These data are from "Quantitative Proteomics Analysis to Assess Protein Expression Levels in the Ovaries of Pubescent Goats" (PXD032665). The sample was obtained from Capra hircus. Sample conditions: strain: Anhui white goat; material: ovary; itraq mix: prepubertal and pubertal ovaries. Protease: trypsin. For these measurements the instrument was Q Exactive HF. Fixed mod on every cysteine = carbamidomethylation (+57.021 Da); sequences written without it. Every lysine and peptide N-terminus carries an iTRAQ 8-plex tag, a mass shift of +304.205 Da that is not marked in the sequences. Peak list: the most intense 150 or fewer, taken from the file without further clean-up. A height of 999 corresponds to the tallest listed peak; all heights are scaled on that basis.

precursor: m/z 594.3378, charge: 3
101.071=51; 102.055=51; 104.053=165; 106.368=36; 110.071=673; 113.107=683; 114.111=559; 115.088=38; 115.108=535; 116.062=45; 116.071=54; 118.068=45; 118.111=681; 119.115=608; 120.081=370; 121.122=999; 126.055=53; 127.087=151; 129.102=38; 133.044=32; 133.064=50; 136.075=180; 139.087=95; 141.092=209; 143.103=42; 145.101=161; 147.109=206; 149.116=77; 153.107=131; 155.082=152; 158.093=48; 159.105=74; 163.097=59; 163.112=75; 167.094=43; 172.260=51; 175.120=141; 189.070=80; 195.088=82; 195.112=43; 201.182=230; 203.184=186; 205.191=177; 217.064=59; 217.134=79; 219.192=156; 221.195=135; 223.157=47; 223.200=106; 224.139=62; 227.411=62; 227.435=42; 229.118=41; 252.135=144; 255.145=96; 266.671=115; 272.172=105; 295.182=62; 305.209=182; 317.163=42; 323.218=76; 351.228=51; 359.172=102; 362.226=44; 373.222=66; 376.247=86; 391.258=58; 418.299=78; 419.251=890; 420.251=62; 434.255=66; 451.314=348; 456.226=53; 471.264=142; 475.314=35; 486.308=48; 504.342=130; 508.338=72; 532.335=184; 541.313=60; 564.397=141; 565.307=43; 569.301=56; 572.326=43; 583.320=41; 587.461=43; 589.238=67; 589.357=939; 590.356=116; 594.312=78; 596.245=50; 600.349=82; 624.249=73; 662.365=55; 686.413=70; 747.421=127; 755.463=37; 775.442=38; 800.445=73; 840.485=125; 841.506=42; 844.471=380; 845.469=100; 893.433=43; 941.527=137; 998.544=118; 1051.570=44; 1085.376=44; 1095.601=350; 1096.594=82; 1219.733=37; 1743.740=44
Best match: NLGPPGPPFNITPR
How sure: almost certain
Modified residues: only the fixed ones
Formula: C75[13C]7H129N22[15N]O21
Monoisotopic mass: 1779.9939 Da
Matched intensity: 55%
Cleavages seen: 13 of 13
Assigned peaks:
mz,ion
175.120,y1
272.172,y2
373.222,y3
486.308,y4
600.349,y5
747.421,y6
844.471,y7
941.527,y8
471.264,y8++
998.544,y9
1095.601,y10
419.251,b1
532.335,b2
589.357,b3
686.413,b4
840.485,b6
158.093,y1-NH3
255.145,y2-NH3
583.320,y5-NH3
572.326,b3-NH3
391.258,a1
504.342,a2
252.135,internal GPP
359.172,internal PFN
456.226,internal PPFN
113.107,tag reporter
114.111,tag reporter
115.108,tag reporter
118.111,tag reporter
119.115,tag reporter
121.122,tag reporter
420.251,b1 isotope
590.356,b3 isotope
845.469,y7 isotope